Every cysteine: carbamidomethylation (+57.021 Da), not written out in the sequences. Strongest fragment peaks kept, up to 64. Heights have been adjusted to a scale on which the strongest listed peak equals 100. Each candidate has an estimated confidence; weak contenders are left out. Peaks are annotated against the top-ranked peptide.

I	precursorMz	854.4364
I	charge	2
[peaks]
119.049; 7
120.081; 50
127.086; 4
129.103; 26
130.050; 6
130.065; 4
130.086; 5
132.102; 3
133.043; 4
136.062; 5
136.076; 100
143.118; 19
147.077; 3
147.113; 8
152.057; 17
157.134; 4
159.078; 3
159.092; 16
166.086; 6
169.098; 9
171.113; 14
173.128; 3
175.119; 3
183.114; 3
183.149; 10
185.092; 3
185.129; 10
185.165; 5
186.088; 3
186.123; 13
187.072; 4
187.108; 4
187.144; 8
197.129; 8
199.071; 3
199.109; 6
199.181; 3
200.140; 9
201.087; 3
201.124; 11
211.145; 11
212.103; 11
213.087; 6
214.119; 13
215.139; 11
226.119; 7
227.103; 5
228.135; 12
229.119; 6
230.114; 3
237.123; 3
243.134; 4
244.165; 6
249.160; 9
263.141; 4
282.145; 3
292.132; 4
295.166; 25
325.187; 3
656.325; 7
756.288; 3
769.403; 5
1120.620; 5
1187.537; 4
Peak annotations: 132.102 (y1) | 136.076 (imm. Y) | 143.118 (a2) | 171.113 (b2) | 295.166 (y2) | 656.325 (b7) | 769.403 (b8) | 1187.537 (b12)
Assignment: AVVGEEALTSDDLLYL
Match probability: 0.75
Next best: something unlisted [0.25]
Observed mass: 1706.858 Da

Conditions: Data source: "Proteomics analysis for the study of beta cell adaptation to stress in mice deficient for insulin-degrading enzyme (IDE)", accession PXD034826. Species: Mus musculus. Sample conditions: strain: NOD; material: pancreatic islets. The proteins were cleaved with trypsin. Acquisition was done on timsTOF. Note that fragments of known charge are reported as if singly charged.